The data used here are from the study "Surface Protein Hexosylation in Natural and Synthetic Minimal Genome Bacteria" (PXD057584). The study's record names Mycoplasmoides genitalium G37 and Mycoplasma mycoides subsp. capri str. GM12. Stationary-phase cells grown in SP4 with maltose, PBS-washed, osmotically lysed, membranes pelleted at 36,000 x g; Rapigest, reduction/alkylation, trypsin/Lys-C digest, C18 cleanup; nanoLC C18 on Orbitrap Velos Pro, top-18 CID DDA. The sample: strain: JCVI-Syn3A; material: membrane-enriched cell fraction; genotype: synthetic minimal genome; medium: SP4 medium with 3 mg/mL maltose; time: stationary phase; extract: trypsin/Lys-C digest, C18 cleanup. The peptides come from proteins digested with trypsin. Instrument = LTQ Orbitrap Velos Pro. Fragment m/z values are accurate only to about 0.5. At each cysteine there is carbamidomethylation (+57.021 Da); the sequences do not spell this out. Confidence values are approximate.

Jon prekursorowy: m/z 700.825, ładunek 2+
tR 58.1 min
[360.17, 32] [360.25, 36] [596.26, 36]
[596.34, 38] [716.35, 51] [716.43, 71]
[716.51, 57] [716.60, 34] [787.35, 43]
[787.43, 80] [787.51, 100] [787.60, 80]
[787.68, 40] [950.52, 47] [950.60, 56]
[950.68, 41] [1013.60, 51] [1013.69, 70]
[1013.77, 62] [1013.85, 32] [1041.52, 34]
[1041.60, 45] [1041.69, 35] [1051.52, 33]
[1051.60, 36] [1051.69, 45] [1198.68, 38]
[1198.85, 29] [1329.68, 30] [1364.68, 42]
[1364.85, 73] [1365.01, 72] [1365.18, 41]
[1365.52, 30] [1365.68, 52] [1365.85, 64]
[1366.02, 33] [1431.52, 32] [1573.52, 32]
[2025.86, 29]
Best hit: DSFTYADQLGQR
Certainty: good
Other possibilities: -
PTMs: none
Elemental formula: C60H89N17O22
Calculated mass: 1399.6368 Da
Backbone bonds with an ion: 6 of 11
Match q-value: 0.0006
Source protein: Ribonucleoside-diphosphate reductase (TS59_0936, A0AAE2EI24)
Residues: 240-251
Neutral mass: 1399.635 Da
Termini: one end was not made by the enzyme
Order not shown by the fragments: D1-S2, D7-L9, G10-R12
Assigned peaks:
360.25	y3
716.43	y6
787.51	y7
950.60	y8
1051.69	y9
1198.68	y10
1041.60	b9
596.34	b5-H2O